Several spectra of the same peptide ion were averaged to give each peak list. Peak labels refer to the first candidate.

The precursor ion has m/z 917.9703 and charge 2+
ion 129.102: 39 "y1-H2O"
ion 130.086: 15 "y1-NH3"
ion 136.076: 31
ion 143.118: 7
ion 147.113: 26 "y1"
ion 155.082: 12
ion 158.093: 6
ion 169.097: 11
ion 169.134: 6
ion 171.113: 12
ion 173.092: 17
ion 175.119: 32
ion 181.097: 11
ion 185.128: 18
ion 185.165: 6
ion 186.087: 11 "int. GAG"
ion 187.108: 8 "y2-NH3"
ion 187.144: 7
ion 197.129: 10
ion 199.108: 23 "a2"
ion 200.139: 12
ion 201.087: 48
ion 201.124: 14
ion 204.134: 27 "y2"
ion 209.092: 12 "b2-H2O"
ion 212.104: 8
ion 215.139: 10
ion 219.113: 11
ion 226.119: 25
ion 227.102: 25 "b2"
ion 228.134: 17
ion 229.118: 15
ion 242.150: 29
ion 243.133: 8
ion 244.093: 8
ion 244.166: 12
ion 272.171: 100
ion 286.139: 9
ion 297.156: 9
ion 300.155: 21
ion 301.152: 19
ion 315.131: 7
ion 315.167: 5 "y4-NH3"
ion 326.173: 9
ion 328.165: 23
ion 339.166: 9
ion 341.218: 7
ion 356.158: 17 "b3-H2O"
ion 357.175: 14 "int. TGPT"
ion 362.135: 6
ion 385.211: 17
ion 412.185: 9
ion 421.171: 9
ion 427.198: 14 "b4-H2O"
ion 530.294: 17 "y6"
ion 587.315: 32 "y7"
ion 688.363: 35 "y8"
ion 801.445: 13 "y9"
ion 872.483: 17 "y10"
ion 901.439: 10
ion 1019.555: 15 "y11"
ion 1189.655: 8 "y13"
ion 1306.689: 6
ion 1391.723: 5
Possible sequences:
  EPFASNGLFAITGPTGAGK, confident
Mods: none
Calculated mass: 1833.9261 Da
Explained intensity: 36%
Organism: Escherichia coli
Order not shown by the fragments: E1-P2, F3-N6, G7-L8, P14-A17

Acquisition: Sample origin: Escherichia coli. For these spectra the fragmentation method was HCD.